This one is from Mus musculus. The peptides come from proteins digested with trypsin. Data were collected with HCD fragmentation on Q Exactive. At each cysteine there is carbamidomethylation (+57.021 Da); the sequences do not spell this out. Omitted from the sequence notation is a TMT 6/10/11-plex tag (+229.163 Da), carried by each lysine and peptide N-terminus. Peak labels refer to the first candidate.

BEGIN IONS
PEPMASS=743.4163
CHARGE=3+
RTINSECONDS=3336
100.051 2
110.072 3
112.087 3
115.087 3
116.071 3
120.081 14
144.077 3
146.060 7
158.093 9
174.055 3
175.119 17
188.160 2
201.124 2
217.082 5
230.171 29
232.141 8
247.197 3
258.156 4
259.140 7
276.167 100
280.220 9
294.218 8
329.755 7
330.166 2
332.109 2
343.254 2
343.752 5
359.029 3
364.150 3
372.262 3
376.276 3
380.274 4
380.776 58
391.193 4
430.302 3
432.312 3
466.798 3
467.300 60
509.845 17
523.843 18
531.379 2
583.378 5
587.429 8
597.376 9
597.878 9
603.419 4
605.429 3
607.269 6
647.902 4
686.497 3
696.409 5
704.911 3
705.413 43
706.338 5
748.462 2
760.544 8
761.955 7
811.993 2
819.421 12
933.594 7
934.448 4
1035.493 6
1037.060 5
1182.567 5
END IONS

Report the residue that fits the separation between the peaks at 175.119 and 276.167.
With a residue mass of 101.048, threonine (T) matches the gap of 101.048.

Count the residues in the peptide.
Residue count: 15.

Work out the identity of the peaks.
175.119	y1
276.167	y2
391.193	y3
607.269	y5
706.338	y6
819.421	y7
934.448	y8
1035.493	y9
1182.567	y10
587.429	b1
294.218	b1(2+)
686.497	b2
343.752	b2(2+)
372.262	b3(2+)
933.594	b4
467.300	b4(2+)
523.843	b5(2+)
597.376	b6(2+)
647.902	b7(2+)
705.413	b8(2+)
761.955	b9(2+)
158.093	y1-NH3
258.156	y2-H2O
259.140	y2-NH3
696.409	b8-H2O(2+)
217.082	int TD
330.166	int TDL
332.109	int SED
364.150	int FTD
112.087	immonium R-NH3
120.081	immonium F
230.171	intact tag
597.878	b6(2+)+i

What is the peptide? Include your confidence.
1) KVGW[+3.9949]IFTDLVSEDTR (fairly high, 90%)

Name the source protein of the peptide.
Nuclear protein localization protein 4 homolog (Nploc4, P60670), residues 307 to 321.

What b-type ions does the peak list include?
b1, b2, b3, b4, b5, b6, b7, b8 and b9.